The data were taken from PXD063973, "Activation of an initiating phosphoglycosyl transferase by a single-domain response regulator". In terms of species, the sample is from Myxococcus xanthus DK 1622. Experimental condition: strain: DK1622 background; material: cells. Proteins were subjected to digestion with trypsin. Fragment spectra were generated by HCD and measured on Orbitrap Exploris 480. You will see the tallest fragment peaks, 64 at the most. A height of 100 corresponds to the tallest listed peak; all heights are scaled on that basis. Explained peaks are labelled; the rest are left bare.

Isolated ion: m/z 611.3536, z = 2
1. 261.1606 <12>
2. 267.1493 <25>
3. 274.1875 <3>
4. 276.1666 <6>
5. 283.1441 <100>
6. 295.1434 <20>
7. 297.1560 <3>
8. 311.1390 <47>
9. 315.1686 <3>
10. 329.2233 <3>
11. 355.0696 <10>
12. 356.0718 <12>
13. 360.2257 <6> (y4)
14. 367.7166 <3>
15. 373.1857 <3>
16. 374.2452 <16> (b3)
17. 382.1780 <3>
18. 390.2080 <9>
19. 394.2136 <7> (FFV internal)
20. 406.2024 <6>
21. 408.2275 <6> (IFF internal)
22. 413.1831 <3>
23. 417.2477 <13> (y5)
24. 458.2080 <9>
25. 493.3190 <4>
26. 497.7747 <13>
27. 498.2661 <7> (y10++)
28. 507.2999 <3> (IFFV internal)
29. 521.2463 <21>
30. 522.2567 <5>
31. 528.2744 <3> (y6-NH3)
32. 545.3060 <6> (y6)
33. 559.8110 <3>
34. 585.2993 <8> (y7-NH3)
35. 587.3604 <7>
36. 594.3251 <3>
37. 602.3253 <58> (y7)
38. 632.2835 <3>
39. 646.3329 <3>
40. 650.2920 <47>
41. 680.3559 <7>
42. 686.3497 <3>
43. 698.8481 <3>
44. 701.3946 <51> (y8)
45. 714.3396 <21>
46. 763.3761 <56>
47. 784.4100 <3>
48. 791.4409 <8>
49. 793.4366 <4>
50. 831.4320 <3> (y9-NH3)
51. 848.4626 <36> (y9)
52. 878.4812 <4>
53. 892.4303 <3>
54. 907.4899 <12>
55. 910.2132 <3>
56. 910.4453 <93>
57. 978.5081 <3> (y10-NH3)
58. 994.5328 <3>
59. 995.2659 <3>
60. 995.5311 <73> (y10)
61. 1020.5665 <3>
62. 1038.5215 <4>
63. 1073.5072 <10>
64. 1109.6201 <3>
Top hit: LIFFVGQGGVGK
Estimated probability: 99%
Mods: none
Elemental formula: C59H92N14O14
Monoisotopic mass: 1220.6917 Da
Error: +0.7 ppm
Source protein: arsenite-transporting ATPase (MXAN_4041, Q1D553)
Protein's organism: Myxococcus xanthus
Precursor neutral mass: 1220.693 Da